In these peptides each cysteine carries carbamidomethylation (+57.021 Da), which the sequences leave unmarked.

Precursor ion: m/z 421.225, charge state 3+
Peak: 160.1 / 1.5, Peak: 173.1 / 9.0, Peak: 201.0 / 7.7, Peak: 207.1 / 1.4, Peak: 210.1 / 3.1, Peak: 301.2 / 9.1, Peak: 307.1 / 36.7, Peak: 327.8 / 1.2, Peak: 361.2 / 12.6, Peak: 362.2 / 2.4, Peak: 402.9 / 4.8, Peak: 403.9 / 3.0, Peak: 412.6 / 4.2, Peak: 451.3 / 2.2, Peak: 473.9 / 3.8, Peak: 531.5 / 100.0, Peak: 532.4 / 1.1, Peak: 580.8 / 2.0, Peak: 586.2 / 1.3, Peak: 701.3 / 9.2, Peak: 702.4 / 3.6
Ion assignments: 361.2 y2 +WR, 473.9 y8 2+, 531.5 y9 2+ +D, 580.8 y10 2+ +V, 201.0 b2 +TV, 451.3 b9 2+, 173.1 a2, 362.2 y2 isotope
Best match: TVDGVSVKDWR
P(correct): 0.90
PTMs: none | Theoretical neutral mass: 1260.6463 Da | Bonds covered: 4 of 10

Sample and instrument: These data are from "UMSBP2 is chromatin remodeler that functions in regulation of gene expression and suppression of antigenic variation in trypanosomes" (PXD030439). Sample species: Trypanosoma brucei. Experimental condition: material: cell lysate; treatment: affinity pull-down with TbUMSBP2 bait; extract: high-salt eluate, SDS-PAGE gel band, tryptic digest. Proteolysis was carried out with trypsin. The peptide ions were fragmented by CID; the mass spectrometer was LTQ Orbitrap. Fragment tolerance: 0.5 m/z.